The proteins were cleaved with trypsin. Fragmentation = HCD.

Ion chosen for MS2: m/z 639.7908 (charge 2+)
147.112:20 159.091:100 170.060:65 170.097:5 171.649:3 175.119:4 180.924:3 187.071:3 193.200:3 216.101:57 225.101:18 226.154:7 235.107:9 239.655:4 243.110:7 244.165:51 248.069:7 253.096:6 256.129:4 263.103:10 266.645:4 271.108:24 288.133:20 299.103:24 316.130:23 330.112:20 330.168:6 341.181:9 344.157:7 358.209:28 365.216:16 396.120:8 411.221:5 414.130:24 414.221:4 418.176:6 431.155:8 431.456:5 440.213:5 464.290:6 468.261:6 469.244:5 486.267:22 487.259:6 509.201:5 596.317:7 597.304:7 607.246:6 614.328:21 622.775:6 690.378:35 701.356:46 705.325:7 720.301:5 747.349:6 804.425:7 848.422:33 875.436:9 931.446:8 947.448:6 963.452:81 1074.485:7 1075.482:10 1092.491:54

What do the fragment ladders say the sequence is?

Since the precursor at m/z 639.7908 has charge 2+, its neutral mass is 1277.567 Da.

Stepping through the y ions from the C-terminus, beginning from water plus a proton (19.018):
y1 147.112: +128.094 = K
y2 244.165: +97.053 = P
y3 358.209: +114.044 = N
y4 486.267: +128.058 = Q
y5 614.328: +128.061 = Q
y6 701.356: +87.028 = S
y7 848.422: +147.066 = F
y8 963.452: +115.030 = D
y9 1092.491: +129.039 = E
Last y ion to MH+: 186.08 = W

From the N-terminus, the b series, with one proton (1.007) as its origin:
b2 316.130: +315.123 = possibly E + W (order not shown)
b3 431.155: +115.025 = D

Sequence matched: WEDFSQQNPK (theoretical mass 1277.568 Da).

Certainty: 99%
Peak annotations: 147.112: y1+; 159.091: imm. W; 226.154: y2-H2O+; 235.107: int(FS); 243.110: int(QN); 244.165: y2+; 263.103: int(DF); 288.133: a2+; 316.130: b2+; 341.181: y3-NH3+; 344.157: int(SQQ); 358.209: y3+; 431.155: b3+; 469.244: y4-NH3+; 486.267: y4+; 597.304: y5-NH3+; 614.328: y5+; 701.356: y6+; 848.422: y7+; 963.452: y8+; 1074.485: y9-H2O+; 1075.482: y9-H2O+ 13C; 1092.491: y9+